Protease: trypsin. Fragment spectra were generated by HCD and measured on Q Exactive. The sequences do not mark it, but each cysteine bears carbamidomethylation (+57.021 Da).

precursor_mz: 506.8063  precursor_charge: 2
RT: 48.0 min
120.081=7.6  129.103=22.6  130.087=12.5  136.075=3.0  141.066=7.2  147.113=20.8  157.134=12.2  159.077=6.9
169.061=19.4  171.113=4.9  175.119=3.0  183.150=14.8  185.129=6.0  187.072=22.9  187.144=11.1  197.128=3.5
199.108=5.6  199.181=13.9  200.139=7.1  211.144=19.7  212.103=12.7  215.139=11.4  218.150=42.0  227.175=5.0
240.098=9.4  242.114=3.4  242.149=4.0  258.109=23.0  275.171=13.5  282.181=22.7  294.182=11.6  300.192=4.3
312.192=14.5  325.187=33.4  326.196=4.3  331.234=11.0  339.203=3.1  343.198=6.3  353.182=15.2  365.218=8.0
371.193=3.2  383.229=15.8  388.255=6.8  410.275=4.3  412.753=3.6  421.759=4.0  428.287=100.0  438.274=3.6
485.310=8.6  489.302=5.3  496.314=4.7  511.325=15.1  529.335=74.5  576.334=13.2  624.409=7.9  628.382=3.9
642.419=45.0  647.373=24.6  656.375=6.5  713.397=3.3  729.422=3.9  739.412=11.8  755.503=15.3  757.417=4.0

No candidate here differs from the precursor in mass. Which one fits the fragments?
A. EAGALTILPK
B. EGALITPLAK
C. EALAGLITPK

Candidate B. Number of matched b and y ions: 3 for A, 10 for B and 1 for C.

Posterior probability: 99%
Explained peaks: y1-H2O 129.103; y1-NH3 130.087; y1 147.113; int(AL-CO) 157.134; a2 159.077; b2-H2O 169.061; int(TP-CO) 171.113; int(PL-CO) 183.150; int(AL) 185.129; b2 187.072; int(IT-CO) 187.144; int(IT-H2O) 197.128; int(TP) 199.108; int(LI-CO) 199.181; y2-H2O 200.139; int(PL) 211.144; int(IT) 215.139; y2 218.150; int(LI) 227.175; b3-H2O 240.098; int(GAL) 242.149; b3 258.109; int(PLA) 282.181; int(ITP-H2O) 294.182; int(ITP) 312.192; y3 331.234; a4 343.198; b4-H2O 353.182; b4 371.193; int(TPLA) 383.229; y4-H2O 410.275; y4 428.287; y5-H2O 511.325; y5 529.335; y6-H2O 624.409; y6 642.419; y7 755.503